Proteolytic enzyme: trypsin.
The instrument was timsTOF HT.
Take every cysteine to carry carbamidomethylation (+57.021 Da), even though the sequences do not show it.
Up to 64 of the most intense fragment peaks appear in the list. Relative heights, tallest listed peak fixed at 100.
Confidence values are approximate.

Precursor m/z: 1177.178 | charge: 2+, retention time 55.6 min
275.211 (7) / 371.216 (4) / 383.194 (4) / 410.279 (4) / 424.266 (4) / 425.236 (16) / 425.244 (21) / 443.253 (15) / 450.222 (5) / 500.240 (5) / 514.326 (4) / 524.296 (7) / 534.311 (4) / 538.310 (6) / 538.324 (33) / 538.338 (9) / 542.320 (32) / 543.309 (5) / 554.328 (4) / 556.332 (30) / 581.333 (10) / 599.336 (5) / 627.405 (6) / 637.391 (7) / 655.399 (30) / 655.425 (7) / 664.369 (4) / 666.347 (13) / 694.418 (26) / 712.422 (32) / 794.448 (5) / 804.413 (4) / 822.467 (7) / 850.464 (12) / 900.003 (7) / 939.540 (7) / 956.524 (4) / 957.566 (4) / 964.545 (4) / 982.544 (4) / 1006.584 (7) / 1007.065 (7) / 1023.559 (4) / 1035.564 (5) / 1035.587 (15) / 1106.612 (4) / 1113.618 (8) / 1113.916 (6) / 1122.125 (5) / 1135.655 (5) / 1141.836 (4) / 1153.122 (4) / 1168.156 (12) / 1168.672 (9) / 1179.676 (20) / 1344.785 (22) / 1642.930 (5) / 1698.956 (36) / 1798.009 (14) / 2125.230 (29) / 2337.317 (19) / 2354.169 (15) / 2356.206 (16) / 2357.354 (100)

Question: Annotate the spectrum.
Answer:
- y2, 275.211
- y5, 666.347
- y6, 794.448
- y8, 964.545
- y9, 1035.587
- y12, 1344.785
- y16, 1698.956
- y17, 1798.009
- y19^2, 1006.584
- y20, 2125.230
- b4, 443.253
- b5, 556.332
- b6, 655.399
- b7, 712.422
- b11, 1106.612
- b4-18, 425.236
- b5-18, 538.324
- b6-18, 637.391
- b7-18, 694.418
- a6, 627.405
- precursor-18^2, 1168.156
- precursor-17^2, 1168.672
- int(VGPE), 383.194

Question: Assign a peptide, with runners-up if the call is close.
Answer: IDLTIVGPEAPLVAGLKDEFKK
Conf.: almost certain
Other contenders: none found